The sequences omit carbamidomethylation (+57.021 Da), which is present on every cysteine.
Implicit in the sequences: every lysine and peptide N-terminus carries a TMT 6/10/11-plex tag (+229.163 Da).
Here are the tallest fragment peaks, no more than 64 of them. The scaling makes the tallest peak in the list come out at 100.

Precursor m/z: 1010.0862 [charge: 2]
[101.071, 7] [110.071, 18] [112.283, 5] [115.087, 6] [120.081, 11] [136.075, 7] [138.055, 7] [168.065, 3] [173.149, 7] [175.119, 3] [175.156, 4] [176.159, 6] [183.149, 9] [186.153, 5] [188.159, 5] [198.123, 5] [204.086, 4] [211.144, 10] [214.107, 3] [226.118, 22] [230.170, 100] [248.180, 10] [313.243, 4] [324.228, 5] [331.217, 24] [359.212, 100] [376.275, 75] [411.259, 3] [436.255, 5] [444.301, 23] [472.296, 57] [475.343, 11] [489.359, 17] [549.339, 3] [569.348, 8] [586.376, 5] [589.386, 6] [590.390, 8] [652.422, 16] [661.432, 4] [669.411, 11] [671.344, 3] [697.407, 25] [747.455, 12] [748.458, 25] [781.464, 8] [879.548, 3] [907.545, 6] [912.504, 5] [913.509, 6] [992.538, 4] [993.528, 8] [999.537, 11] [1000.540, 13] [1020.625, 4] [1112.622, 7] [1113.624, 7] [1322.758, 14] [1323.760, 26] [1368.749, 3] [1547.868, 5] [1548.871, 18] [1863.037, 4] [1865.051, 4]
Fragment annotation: 376.275 = y1, 489.359 = y2, 652.422 = y3, 781.464 = y4, 912.504 = y5, 999.537 = y6, 1112.622 = y7, 1322.758 = y9, 1547.868 = y11, 359.212 = b1, 472.296 = b2, 569.348 = b3, 697.407 = b4, 907.545 = b6, 1020.625 = b7, 331.217 = a1, 444.301 = a2, 669.411 = a4, 879.548 = a6, 183.149 = int LP-CO, 198.123 = int PQ-CO, 211.144 = int LP, 226.118 = int PQ, 324.228 = int PLL, 411.259 = int PLLS, 436.255 = int LPQP, 549.339 = int PQPLL, 671.344 = int PLLSME, 101.071 = imm. Q, 136.075 = imm. Y, 230.170 = intact tag, 913.509 = y5 isotope, 1000.540 = y6 isotope, 1113.624 = y7 isotope
Putative IDs:
* ELPQPLLSMEYLK (confidence 0.99)
Formula: C88[13C]8H157N17[15N]2O25S | Precursor error: +2.5 ppm | Source protein: Rho GTPase-activating protein 18 (Arhgap18, Q8K0Q5) | Position in protein: 409-421 | Species: Mus musculus | Order not shown by the fragments: P5-L6

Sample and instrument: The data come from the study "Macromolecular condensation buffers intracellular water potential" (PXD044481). The sample was obtained from Mus musculus. The sample: material: primary lung fibroblasts; tmt channels: control, hypoosmotic, hyperosmotic, low temperature, high temperature (duplicates) mixed in one run. The digestion used trypsin. Acquisition: HCD on Q Exactive.